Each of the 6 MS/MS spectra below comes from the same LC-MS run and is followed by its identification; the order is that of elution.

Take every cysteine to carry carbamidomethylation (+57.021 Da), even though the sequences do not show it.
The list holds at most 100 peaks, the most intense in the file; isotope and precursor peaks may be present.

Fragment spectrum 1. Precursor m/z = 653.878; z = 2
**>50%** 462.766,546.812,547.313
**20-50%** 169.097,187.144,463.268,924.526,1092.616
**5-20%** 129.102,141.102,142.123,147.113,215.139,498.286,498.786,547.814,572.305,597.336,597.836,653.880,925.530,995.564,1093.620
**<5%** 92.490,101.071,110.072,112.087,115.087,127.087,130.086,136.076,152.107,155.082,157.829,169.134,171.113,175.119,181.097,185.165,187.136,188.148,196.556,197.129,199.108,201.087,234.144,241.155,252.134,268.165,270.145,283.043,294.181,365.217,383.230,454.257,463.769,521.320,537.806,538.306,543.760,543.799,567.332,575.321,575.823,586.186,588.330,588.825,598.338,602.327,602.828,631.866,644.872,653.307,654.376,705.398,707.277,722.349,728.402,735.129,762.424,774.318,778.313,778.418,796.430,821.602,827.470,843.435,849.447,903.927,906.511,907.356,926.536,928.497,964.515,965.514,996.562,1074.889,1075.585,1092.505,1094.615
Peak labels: y1+ (147.113), y2+ (234.144), y6+ (572.305), y7+ (728.402), y8+ (827.470), y9+ (924.526), y9++ (462.766), y10+ (995.564), y10++ (498.286), y11+ (1092.616), y11++ (546.812), y12++ (597.336), b2+ (215.139), b4+ (383.230), y1-H2O+ (129.102), y1-NH3+ (130.086), y9-H2O+ (906.511), y9-NH3++ (454.257), y11-NH3+ (1075.585), y11-H2O++ (537.806), y12-H2O++ (588.330), b2-H2O+ (197.129), b3-H2O+ (294.181), b4-H2O+ (365.217), a2+ (187.144), parent-H2O++ (644.872), parent++ (653.880), internal GP-CO (127.087), internal PA-CO (141.102), internal GP (155.082), internal PA (169.097), internal TP-CO (171.113), internal TP-H2O (181.097), internal TP (199.108), internal TPA-H2O (252.134), internal APV (268.165), internal TPA (270.145), internal PAPVR (521.320), immonium R-NH3 (112.087), a2+ M+1 (188.148), y9++ M+1 (463.268), y9++ M+2 (463.769), y10++ M+1 (498.786), y11-H2O++ M+1 (538.306), y11++ M+1 (547.313), y11++ M+2 (547.814), y12++ M+1 (597.836), y12++ M+2 (598.338), parent++ M+1 (654.376), y9+ M+1 (925.530), y9+ M+2 (926.536), y10+ M+1 (996.562), y11+ M+1 (1093.620), y11+ M+2 (1094.615)
Rank 1: ITPAPVRPSGPSK, 99%
PTMs: none
Bond coverage: 9 of 12
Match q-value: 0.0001
Stretches of unproven order: P8-P11

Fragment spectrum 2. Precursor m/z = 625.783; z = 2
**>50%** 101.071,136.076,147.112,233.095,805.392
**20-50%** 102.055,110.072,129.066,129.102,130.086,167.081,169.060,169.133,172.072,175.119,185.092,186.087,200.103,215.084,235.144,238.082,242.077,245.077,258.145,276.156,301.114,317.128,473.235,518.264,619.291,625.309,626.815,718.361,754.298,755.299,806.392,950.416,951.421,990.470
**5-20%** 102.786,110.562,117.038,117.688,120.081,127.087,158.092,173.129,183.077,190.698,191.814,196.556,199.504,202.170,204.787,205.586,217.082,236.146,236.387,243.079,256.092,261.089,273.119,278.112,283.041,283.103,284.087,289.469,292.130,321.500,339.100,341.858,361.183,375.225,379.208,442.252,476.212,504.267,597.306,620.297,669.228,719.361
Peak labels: y1+ (147.112), y2+ (276.156), y3+ (375.225), y4+ (504.267), y5+ (619.291), y6+ (718.361), y7+ (805.392), y9+ (990.470), b2+ (261.089), y1-H2O+ (129.102), y1-NH3+ (130.086), y2-H2O+ (258.145), a1+ (102.055), a2+ (233.095), internal GQS (273.119), internal MGQ (317.128), immonium Q (101.071), y5+ M+1 (620.297), y6+ M+1 (719.361), y7+ M+1 (806.392)
Rank 1: EMGQSVDEVEK, 99%
PTMs: none
Bond coverage: 8 of 10
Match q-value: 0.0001
Stretches of unproven order: E1-M2, G3-Q4

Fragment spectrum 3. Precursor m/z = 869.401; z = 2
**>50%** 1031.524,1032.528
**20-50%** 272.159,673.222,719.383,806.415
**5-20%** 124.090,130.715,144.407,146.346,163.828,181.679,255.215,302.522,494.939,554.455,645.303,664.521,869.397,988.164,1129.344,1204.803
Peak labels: y6+ (719.383), y7+ (806.415), y9+ (1031.524), y12++ (645.303), parent++ (869.397), y9+ M+1 (1032.528)
Rank 1: YNGNSGNPQSPYGQVR, 90%
PTMs: none
Bond coverage: 4 of 15
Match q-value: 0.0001
Stretches of unproven order: Y1-N4, S5-N7, P8-Q9, P11-R16

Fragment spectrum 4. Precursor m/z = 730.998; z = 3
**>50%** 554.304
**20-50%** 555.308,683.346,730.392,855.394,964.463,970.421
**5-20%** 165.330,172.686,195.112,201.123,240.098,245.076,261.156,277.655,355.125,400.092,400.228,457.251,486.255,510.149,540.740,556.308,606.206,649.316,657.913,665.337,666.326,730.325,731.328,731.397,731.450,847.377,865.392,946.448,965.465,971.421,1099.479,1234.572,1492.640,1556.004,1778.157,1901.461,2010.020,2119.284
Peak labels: y3+ (400.228), y4+ (457.251), y5+ (554.304), y5++ (277.655), y6+ (683.346), y8+ (855.394), y9+ (970.421), b4+ (486.255), b5+ (649.316), b7+ (865.392), b8+ (964.463), y6-H2O+ (665.337), y6-NH3+ (666.326), y10-H2O++ (540.740), b7-H2O+ (847.377), b8-H2O+ (946.448), internal TV (201.123), internal ED (245.076), y5+ M+1 (555.308), y5+ M+2 (556.308), b8+ M+1 (965.465), y9+ M+1 (971.421)
Rank 1: IKEDYDTVEQDGDEPGPQR, 99%
PTMs: none
Bond coverage: 10 of 18
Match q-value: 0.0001
Stretches of unproven order: I1-D4, D6-T7, E9-Q10, G12-D13, P17-R19

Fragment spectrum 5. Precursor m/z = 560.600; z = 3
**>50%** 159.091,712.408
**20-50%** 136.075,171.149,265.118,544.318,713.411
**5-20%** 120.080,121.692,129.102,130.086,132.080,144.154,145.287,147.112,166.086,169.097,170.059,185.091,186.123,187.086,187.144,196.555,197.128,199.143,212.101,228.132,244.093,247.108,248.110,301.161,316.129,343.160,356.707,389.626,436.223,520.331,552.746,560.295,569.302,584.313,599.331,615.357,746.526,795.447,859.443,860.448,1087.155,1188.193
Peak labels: y1+ (147.112), y5+ (544.318), y6+ (615.357), y7+ (712.408), y7++ (356.707), y8+ (859.443), y1-H2O+ (129.102), y1-NH3+ (130.086), y8-CH4SO+ (795.447), a2+ (265.118), internal PA (169.097), internal EN (244.093), internal SGR (301.161), internal WE (316.129), internal ENV (343.160), immonium Y (136.075), immonium W (159.091), y7+ M+1 (713.411), y8+ M+1 (860.448)
Rank 1: EYWENVM[Oxidation]PASGRPK, 90%
PTMs: oxidation on M7
Bond coverage: 5 of 13
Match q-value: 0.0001
Stretches of unproven order: E1-V6, S10-P13

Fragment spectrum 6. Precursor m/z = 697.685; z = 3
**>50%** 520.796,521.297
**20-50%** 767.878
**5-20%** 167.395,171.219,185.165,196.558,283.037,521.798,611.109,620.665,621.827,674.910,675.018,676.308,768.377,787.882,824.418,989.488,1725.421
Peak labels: y8++ (520.796), y10++ (621.827), y12++ (767.878), y13++ (824.418), y16++ (989.488), y8++ M+1 (521.297), y8++ M+2 (521.798), y12++ M+1 (768.377)
Rank 1: LNTDIYESDPELEQIRR, 90%
PTMs: none
Bond coverage: 5 of 16
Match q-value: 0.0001
Stretches of unproven order: N2-D4, Y6-E7, S8-D9, P10-R17

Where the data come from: The sample is from Sparus aurata. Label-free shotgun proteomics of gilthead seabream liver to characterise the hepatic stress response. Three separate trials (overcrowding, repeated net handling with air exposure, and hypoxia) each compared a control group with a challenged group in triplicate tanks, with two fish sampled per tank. Liver proteins extracted in urea/thiourea/CHAPS, cleaned up, SP3 digestion with Trypsin/LysC; 500 ng peptides on nanoLC (50 cm C18 EASY-Spray) coupled to Q Exactive, positive-mode DDA top-10 HCD, label-free. Experimental condition: material: liver; trial: overcrowding; time: 54 days. Digestion protease: trypsin. The mass spectrometer used for acquisition was Q Exactive.